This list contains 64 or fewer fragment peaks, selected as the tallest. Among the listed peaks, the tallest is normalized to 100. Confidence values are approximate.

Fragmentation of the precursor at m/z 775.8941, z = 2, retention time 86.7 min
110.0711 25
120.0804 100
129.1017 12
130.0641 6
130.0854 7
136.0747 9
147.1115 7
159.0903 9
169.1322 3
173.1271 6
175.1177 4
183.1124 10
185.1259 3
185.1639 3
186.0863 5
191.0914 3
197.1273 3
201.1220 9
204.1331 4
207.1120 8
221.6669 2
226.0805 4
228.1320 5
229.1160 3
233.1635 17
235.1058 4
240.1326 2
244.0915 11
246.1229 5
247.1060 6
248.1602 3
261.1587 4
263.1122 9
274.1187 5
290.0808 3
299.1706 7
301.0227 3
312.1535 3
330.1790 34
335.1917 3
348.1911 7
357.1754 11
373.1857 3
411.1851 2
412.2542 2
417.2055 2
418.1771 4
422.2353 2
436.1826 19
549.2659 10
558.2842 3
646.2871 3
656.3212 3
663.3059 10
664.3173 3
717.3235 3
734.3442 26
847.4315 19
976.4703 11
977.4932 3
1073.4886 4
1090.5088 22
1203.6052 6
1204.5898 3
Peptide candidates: {"ISFINEIANLC[Carbamidomethyl]EK": "confident, 99%"}
Modifications: carbamidomethylation on C11
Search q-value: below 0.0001
Source protein: UDP-glucose 6-dehydrogenase (udg, A0A0K2GIT0)
Position in protein: 218-230
Observed mass: 1549.774 Da
Ion assignments:
147.1115,y1+
436.1826,y3+
549.2659,y4+
663.3059,y5+
734.3442,y6+
847.4315,y7+
976.4703,y8+
1090.5088,y9+
1203.6052,y10+
201.1220,b2+
348.1911,b3+
129.1017,y1-H2O+
130.0854,y1-NH3+
418.1771,y3-H2O+
646.2871,y5-NH3+
717.3235,y6-NH3+
1073.4886,y9-NH3+
183.1124,b2-H2O+
330.1790,b3-H2O+
558.2842,b5-NH3+
173.1271,a2+
185.1259,int(IA)
186.0863,int(AN)
207.1120,int(SF-CO)
226.0805,int(NE-H2O)
228.1320,int(IN)
233.1635,int(FI-CO)
235.1058,int(SF)
244.0915,int(NE)
246.1229,int(LC[Carbamidomethyl]-CO)
261.1587,int(FI)
274.1187,int(LC[Carbamidomethyl])
290.0808,int(C[Carbamidomethyl]E)
299.1706,int(IAN)
357.1754,int(INE)
412.2542,int(IANL)
120.0804,immonium F

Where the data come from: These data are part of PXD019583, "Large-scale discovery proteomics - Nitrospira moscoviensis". This one is from Nitrospira moscoviensis. Sample details: run type: fraction series; strain: M-1; genome: NZ_CP011801.1; material: cells; medium: NOB mineral salts medium with nitrite; setting: membrane bioreactor, steady state; extract: soluble protein fraction, high pH reversed-phase fractionated; fraction: high pH fraction 8. Protease for the digest: trypsin. The instrument in this experiment was Q Exactive.